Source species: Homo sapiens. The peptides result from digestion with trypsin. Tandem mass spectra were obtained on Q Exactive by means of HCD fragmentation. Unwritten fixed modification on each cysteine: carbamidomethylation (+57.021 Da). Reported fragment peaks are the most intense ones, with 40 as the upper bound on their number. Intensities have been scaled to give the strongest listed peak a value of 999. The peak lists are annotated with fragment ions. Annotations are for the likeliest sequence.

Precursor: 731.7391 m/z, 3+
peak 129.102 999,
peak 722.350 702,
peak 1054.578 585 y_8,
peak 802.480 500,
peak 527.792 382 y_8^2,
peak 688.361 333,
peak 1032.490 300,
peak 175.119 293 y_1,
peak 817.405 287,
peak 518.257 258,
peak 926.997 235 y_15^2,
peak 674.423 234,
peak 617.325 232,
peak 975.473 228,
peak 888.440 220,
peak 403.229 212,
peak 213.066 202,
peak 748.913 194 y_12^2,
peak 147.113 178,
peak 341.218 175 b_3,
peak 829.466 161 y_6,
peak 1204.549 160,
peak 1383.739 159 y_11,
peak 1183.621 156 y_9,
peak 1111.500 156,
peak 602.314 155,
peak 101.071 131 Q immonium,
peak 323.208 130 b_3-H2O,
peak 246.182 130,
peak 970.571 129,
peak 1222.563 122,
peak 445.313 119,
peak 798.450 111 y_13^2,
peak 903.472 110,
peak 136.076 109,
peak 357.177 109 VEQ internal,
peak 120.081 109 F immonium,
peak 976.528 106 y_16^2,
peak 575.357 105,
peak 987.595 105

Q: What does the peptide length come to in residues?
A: The peptide has 18 residues.

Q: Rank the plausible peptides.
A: [Acetyl]-AKVEQVLSLEPQHELKFR
Est. probability: 98%